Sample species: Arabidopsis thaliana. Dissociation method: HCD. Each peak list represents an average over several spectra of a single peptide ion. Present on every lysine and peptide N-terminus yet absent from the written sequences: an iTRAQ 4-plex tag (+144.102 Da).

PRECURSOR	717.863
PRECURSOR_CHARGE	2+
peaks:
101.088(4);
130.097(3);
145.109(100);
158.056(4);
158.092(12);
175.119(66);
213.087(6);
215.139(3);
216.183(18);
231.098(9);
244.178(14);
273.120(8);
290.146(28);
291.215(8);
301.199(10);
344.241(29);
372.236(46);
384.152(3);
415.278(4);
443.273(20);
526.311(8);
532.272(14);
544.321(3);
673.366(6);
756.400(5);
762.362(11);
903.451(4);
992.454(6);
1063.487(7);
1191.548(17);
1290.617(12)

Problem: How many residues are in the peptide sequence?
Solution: The peptide has 12 residues.

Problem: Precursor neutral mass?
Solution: The value is 1433.711 Da, the product of (m/z − 1.00728) and 2.

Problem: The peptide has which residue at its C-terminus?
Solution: R, arginine.

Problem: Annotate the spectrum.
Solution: y1 = 175.12; y2 = 290.15; y4 = 532.27; y6 = 762.36; y8 = 992.45; y9 = 1063.49; y11 = 1191.55; b1 = 244.18; b2 = 301.20; b3 = 372.24; b4 = 443.27; b5 = 544.32; b6 = 673.37; b8 = 903.45; y1-NH3 = 158.09; y2-NH3 = 273.12; b5-H2O = 526.31; b7-H2O = 756.40; a1 = 216.18; a3 = 344.24; a4 = 415.28; internal TE-H2O = 213.09; internal TE = 231.10; whole tag = 145.11

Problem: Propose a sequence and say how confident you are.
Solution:
1) VGAATETELEDR: secure, 99%

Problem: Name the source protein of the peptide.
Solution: Chaperonin 60 subunit alpha 1, chloroplastic (CPN60A1, P21238), residues 425 to 436.